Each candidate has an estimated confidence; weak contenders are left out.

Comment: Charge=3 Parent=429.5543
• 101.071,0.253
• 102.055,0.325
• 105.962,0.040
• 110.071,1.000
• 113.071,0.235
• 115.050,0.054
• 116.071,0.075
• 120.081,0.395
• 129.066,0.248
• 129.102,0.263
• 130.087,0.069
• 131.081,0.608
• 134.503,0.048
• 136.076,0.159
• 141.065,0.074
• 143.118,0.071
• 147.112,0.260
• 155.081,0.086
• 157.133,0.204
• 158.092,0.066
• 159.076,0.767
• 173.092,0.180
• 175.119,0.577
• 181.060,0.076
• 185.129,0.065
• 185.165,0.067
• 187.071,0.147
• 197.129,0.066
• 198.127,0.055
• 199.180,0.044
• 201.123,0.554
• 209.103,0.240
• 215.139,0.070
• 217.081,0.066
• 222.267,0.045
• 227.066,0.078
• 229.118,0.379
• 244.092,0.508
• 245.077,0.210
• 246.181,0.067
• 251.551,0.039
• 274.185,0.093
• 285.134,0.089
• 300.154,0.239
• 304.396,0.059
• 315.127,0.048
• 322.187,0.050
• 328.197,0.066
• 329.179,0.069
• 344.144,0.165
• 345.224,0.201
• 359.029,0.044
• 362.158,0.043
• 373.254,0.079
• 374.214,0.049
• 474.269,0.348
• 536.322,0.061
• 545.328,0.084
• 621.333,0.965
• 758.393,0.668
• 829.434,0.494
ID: TGADLAHFEAVR
P(correct): 0.99
Mods: none; Molecular formula: C56H87N17O18; Calculated mass: 1285.6415 Da; Precursor mass error: -0.3 ppm; Backbone bonds with an ion: 8 of 11; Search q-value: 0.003; Observed mass: 1285.641 Da; Cleavage: one end was not made by the enzyme; Residues whose order the peaks leave open: T1-G2, A3-L5
Peak annotations: y1 at 175.12, y2 at 274.19, y3 at 345.22, y4 at 474.27, y5 at 621.33, y6 at 758.39, y7 at 829.43, b2 at 159.08, y1-NH3 at 158.09, y3-NH3 at 328.20, b2-H2O at 141.07, a2 at 131.08, int. GA-CO at 101.07, int. GA at 129.07, int. LA-CO at 157.13, int. LA at 185.13, int. AD at 187.07, int. DL-CO at 201.12, int. AH at 209.10, int. DL at 229.12, int. GAD at 244.09, int. HF at 285.13, int. ADL at 300.15, int. LAH at 322.19, imm(E) at 102.06, imm(H) at 110.07, imm(F) at 120.08

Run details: Source species: Prorocentrum donghaiense. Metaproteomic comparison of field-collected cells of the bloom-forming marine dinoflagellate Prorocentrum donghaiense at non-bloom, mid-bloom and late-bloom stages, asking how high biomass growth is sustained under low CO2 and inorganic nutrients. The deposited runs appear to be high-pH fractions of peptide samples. Conditions of this sample: material: cells (field phytoplankton); setting: coastal sea, dinoflagellate bloom area; extract: tryptic peptides, high-pH reversed-phase fraction. Digestion of the proteins employed trypsin. Acquisition details: instrument Q Exactive HF, fragmentation HCD.